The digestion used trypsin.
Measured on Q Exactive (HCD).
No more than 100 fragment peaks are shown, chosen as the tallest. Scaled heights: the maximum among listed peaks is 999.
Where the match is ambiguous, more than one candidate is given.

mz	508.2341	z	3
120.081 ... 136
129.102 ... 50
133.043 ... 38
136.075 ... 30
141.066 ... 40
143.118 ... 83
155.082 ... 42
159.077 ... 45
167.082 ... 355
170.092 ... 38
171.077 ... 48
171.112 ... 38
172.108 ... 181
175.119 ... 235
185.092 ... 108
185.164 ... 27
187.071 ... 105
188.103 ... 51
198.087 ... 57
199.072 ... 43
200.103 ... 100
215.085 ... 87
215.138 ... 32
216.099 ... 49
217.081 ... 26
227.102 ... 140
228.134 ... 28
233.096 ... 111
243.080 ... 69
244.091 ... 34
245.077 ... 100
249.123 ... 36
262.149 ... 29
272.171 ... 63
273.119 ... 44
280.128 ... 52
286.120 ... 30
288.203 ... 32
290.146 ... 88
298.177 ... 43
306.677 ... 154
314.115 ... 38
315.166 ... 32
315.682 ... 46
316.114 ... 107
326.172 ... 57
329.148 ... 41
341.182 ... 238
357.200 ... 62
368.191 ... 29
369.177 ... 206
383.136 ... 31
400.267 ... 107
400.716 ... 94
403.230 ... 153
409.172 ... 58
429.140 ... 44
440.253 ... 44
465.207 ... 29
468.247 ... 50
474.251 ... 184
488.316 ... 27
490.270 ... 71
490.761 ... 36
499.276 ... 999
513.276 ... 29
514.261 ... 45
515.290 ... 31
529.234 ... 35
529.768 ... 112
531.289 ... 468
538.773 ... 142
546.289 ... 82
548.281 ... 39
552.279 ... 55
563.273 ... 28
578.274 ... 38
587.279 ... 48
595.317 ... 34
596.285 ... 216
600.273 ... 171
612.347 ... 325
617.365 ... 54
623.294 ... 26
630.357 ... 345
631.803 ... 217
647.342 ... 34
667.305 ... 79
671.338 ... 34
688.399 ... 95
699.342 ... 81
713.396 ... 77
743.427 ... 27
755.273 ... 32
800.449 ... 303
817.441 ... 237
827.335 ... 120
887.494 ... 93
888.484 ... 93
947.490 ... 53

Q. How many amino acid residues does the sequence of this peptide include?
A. 13 residues in total.

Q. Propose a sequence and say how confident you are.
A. EMADEFSTPDKPR, 99%

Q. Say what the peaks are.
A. 612.347 y5, 341.182 int(PDK), 175.119 y1, 631.803 y11++, 596.285 y10++, 474.251 y8++, 306.677 y5++, 538.773 y9++, 120.081 imm F, 529.768 y9-H2O++, 233.096 a2, 400.267 y3, 316.114 int(ADE), 400.716 y7++, 713.396 y6, 243.080 b2-H2O, 272.171 y2, 357.200 y6++, 947.490 y8, 587.279 y10-H2O++, 429.140 b4-H2O, 314.115 b3-H2O, 595.317 y5-NH3, 515.290 y4, 623.294 y11-NH3++
Likely co-fragmented peptide: QSGLVQIDR [z=2] - 216.099 b2, 273.119 b3, 290.146 y2, 403.230 y3, 531.289 y4, 630.357 y5, 887.494 y8